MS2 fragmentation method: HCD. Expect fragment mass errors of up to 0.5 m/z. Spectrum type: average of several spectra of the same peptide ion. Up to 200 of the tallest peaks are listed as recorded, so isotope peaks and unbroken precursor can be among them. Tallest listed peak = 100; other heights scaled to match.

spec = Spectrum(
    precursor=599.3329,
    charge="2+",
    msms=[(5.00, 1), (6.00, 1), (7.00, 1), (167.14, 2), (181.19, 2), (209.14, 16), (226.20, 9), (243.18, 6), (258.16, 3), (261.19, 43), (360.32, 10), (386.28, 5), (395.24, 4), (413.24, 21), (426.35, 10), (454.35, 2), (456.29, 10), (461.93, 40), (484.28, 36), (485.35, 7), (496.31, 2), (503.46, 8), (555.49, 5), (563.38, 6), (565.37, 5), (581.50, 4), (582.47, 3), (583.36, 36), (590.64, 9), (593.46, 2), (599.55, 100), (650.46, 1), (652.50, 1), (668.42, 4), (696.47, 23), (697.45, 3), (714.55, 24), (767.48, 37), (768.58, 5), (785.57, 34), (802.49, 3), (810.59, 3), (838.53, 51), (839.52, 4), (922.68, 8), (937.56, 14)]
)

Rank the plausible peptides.
1. SSTHAVLAAVNK: 99%

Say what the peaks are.
y2-H2O 243.18; b3-H2O 258.16; y2 261.19; y3 360.32; b4-H2O 395.24; b4 413.24; a5 456.29; y9++ 461.93; b5 484.28; y10-H2O++ 503.46; b6-H2O 565.37; b6 583.36; p-H2O++ 590.64; a7 668.42; b7 696.47; y7 714.55; b8 767.48; y8 785.57; a9 810.59; b9 838.53; b9 isotope 839.52; y9 922.68; b10 937.56